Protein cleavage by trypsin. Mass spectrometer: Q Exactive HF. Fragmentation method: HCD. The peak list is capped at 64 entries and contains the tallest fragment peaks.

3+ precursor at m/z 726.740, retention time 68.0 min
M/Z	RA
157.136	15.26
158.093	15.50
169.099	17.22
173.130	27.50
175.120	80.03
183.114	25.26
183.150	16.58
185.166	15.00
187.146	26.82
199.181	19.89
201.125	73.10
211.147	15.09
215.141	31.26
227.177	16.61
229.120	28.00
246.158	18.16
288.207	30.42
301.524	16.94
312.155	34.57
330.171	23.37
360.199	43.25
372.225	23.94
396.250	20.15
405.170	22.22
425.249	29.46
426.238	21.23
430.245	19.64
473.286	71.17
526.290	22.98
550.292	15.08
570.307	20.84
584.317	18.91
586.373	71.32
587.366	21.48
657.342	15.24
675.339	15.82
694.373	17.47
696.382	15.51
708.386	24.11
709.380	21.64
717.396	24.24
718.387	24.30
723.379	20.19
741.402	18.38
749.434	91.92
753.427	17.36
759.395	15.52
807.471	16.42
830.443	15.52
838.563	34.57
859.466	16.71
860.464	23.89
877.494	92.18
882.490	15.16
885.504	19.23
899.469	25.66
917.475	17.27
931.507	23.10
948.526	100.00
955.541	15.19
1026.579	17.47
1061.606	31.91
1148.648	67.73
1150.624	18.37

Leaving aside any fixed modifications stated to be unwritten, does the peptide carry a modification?
Yep: deamidation on Q1.

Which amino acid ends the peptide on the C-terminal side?
That is arginine (R).

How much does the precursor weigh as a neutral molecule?
Result 2177.198 Da; calc: (m/z − 1.00728) × 3.

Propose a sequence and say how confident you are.
Q(+0.98)VTITGSAASISLAQYLINAR
Confidence in the match: confident, 99%
Other contenders: none found

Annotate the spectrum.
175.120 [y1], 246.158 [y2], 360.199 [y3], 473.286 [y4], 586.373 [y5], 749.434 [y6], 877.494 [y7], 948.526 [y8], 1061.606 [y9], 1148.648 [y10], 229.120 [b2], 330.171 [b3], 759.395 [b8], 830.443 [b9], 917.475 [b10], 158.093 [y1-17], 860.464 [y7-17], 931.507 [y8-17], 859.466 [y17-18(2+)], 312.155 [b3-18], 425.249 [b4-18], 526.290 [b5-18], 899.469 [b10-18], 201.125 [a2], 187.146 [internal TI-28], 199.181 [internal LI-28], 215.141 [internal TI], 227.177 [internal LI]

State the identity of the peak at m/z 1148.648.
m/z 1148.648 is labelled y10, which refers to the last 10 residues (SLAQYLINAR), charge 1+.

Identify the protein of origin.
Poly(rC)-binding protein 1 (PCBP1, Q15365), residues 326 to 346.